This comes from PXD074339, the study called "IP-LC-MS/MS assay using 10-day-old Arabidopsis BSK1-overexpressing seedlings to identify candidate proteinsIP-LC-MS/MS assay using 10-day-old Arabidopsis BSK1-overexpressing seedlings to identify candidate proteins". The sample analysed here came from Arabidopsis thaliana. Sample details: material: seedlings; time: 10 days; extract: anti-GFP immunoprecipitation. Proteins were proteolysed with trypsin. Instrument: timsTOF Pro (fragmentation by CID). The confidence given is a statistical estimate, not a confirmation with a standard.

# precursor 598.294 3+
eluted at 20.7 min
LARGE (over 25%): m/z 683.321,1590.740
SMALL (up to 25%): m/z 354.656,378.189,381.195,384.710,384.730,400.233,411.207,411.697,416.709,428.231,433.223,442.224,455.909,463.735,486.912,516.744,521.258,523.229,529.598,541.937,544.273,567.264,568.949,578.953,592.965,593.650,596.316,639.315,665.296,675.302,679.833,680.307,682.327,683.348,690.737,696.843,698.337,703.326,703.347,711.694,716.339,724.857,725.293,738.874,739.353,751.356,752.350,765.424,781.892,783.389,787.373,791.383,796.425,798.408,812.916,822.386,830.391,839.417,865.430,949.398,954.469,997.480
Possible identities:
- SVHGSGTGISAPSHSNNLA | fairly high, 85%
PTMs: none; Matched intensity: 41%; Cleavages seen: 6 of 18; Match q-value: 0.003; Termini: one end was not made by the enzyme; Residues the ladder does not order: S1-G4, S5-G8, P12-N17, L18-A19
Identified fragments: 839.417 y8 | 997.480 y10 | 381.195 b4 | 683.321 b8 | 442.224 b10++ | 954.469 b11 | 1590.740 b17 | 822.386 y8-NH3 | 411.207 y8-H2O++ | 411.697 y8-NH3++ | 698.337 y15-NH3++ | 665.296 b8-H2O | 865.430 b10-H2O | 433.223 b10-H2O++ | 787.373 b17-NH3++